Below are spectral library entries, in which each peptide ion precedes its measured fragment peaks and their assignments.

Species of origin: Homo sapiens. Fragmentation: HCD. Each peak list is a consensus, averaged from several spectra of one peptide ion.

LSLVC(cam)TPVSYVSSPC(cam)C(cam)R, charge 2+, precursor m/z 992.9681
1311.582 100 <y11>,
296.197 87 <b3-H2O>,
766.298 45 <y6>,
592.233 43 <y4>,
1115.460 31 <y9>,
658.390 28,
865.365 26 <y7>,
314.207 24 <b3>,
201.123 22 <b2>,
679.265 20 <y5>,
385.281 20 <a4>,
1412.629 19 <y12>,
1028.429 18 <y8>,
1573.661 18 <y13 isotope>,
413.276 17 <b4>,
1018.554 17,
1572.663 16 <y13>,
729.425 13,
133.043 11 <imm. C(cam)>,
363.199 11,
300.192 10 <internal SLV>,
175.119 10 <y1>,
262.086 10 <internal C(cam)T>,
466.266 10,
185.165 9,
276.101 9,
260.106 8 <internal VC(cam)>,
575.206 8 <y4-NH3>,
594.232 8,
169.133 7,
361.154 7 <internal VC(cam)T>,
1089.590 7,
284.160 7 <internal PVS>,
444.190 7,
270.145 7,
456.228 6,
452.250 6,
282.181 6 <internal SLV-H2O>,
173.128 6 <a2>,
353.182 6
P(correct): 99%